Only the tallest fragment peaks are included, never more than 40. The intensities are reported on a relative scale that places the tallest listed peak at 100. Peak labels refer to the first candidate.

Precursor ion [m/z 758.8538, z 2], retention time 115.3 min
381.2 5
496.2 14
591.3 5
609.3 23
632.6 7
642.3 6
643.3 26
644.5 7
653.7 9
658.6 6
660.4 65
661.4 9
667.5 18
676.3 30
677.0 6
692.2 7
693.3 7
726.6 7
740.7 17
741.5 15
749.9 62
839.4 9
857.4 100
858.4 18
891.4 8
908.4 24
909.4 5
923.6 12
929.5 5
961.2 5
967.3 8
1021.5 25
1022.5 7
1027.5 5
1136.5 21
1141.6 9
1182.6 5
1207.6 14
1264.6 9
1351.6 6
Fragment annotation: y4 at 381.2, y5 +D at 496.2, y6 +L at 609.3, y8 +TM(ox) at 857.4, y10 +GI at 1027.5, y11 +N at 1141.6, b6 at 660.4, b8 +TM(ox) at 908.4, b9 +L at 1021.5, b10 +D at 1136.5, b11 +A at 1207.6, b12 +G at 1264.6, b13 +S at 1351.6, y6-H2O at 591.3, y8-H2O at 839.4, b6-H2O at 642.3, b6-NH3 at 643.3, b8-NH3 at 891.4, prec-H2O^2+ at 749.9, b6-NH3 M+1 at 644.5, b6 M+1 at 661.4, y8 M+1 at 858.4, b8 M+1 at 909.4, b9 M+1 at 1022.5
Top candidate: VFENGITM(ox)LDAGSF (prob. 99%)
Formula: C67H101N15O23S | Calculated monoisotopic mass: 1515.6915 Da | Mass error: +1.0 ppm | Bond coverage: 9 of 13 | Protein: Vasorin (VASN, Q6EMK4) | Species: Homo sapiens | Precursor neutral mass: 1515.693 Da

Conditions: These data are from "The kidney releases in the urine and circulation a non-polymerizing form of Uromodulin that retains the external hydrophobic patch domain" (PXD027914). Sample origin: Homo sapiens. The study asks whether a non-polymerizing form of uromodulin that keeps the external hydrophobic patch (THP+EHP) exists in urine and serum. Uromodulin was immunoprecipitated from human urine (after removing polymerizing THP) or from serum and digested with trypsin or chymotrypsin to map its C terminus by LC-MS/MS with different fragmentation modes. Conditions of this sample: method: Orbitrap Fusion Lumos, chymotrypsin digest, CID. Protein digestion was performed with chymotrypsin. Which fragmentation method? CID. Fragment m/z values are accurate only to about 0.5.